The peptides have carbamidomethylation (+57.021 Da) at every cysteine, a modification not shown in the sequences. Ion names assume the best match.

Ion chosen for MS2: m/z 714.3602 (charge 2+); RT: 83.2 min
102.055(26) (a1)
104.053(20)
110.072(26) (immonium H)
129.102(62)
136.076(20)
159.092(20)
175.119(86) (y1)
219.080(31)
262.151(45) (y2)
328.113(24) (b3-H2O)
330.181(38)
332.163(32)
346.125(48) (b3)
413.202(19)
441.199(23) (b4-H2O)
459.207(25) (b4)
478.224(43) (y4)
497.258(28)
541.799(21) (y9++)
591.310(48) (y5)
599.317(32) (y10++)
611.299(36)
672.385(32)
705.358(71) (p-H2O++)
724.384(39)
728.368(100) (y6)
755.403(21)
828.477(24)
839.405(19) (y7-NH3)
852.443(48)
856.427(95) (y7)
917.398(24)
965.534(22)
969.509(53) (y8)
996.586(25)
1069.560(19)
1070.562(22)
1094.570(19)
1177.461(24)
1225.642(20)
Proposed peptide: ETDLLQHLSESR [very strong]
Error: +0.4 ppm
Backbone bonds with an ion: 9 of 11
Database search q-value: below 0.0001
Source protein: Carnitine O-palmitoyltransferase 1, muscle isoform (Cpt1b, Q924X2)
Precursor neutral mass: 1426.706 Da
Residues the ladder does not order: E1-T2, S9-E10
Probably mixed in: KMEGDLNEMEIQLNHANR (3+, m/z 714.67): y4 at 497.258; y5 at 611.299; y6 at 724.384; y7 at 852.443; b8 at 917.398; y8 at 965.534; y9 at 1094.570

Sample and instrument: The sample was obtained from Mus musculus. Experimental condition: genotype: wild type; material: skeletal muscle; extract: integral membrane fraction (carbonate-extracted); time: adult. The digest was prepared with trypsin.